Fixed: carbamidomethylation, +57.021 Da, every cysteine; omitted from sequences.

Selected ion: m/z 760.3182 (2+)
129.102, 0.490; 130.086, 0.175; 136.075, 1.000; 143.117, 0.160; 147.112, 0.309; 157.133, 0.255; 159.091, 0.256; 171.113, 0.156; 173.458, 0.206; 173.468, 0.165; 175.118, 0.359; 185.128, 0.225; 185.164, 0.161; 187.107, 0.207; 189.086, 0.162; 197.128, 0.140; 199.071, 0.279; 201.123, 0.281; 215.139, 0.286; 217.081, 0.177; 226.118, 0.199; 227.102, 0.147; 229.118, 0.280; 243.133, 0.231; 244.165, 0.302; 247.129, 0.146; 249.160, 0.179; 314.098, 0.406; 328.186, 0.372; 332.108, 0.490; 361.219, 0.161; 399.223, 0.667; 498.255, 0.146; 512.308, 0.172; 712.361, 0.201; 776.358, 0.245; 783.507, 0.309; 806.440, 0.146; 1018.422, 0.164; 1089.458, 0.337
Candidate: DTDVAEEMMSYTK
Confidence in the match: very high, 99%
Modifications: none | Formula: C62H98N14O26S2 | Calculated monoisotopic mass: 1518.6218 Da | Matched intensity: 38% | Backbone bonds with an ion: 6 of 12 | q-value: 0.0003
Assigned peaks:
  136.075 imm Y
  332.108 b3
  129.102 y1-H2O
  314.098 b3-H2O
  1089.458 y9
  147.112 y1
  199.071 b2-H2O
  217.081 b2
  130.086 y1-NH3
  1018.422 y8
  189.086 a2
  498.255 y4

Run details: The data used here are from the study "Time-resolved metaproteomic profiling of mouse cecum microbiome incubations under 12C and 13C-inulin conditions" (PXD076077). Digestion of the proteins employed trypsin. Fragmentation: HCD; instrument: Orbitrap Fusion.